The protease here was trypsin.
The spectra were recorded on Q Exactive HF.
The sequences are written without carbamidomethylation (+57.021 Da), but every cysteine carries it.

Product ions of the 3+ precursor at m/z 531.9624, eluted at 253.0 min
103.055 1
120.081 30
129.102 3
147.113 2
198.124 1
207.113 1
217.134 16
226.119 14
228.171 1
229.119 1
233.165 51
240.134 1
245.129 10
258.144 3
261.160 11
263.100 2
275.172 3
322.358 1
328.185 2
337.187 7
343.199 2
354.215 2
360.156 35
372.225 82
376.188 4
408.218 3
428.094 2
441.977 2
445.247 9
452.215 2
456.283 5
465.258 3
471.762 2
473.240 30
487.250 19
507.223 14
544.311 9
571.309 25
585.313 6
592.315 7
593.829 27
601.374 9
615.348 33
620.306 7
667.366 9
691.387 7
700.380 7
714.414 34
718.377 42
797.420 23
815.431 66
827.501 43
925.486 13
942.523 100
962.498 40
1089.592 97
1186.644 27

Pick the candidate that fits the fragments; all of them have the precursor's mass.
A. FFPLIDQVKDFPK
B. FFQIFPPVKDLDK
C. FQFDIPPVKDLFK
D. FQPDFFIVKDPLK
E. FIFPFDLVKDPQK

Result: E, FIFPFDLVKDPQK.

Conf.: 99%
Peak assignments:
| m/z | ion |
|---|---|
| 120.08 | Imm-F |
| 129.10 | y1-H2O |
| 147.11 | y1 |
| 198.12 | internal PQ-CO |
| 217.13 | internal FP-CO |
| 226.12 | internal PQ |
| 228.17 | internal VK |
| 229.12 | internal DL |
| 233.17 | a2 |
| 245.13 | internal FP |
| 258.14 | y2-NH3 |
| 261.16 | b2 |
| 263.10 | internal FD |
| 275.17 | y2 |
| 328.19 | internal DLV |
| 343.20 | internal VKD |
| 354.22 | y3-H2O |
| 360.16 | internal PFD |
| 372.23 | y3 |
| 376.19 | internal FDL |
| 445.25 | y11+++ |
| 456.28 | internal DLVK |
| 471.76 | y8++ |
| 473.24 | internal PFDL |
| 487.25 | y4 |
| 507.22 | internal FPFD |
| 585.31 | y10-NH3++ |
| 593.83 | y10++ |
| 615.35 | y5 |
| 667.37 | y11++ |
| 714.41 | y6 |
| 827.50 | y7 |
| 942.52 | y8 |
| 1089.59 | y9 |
| 1186.64 | y10 |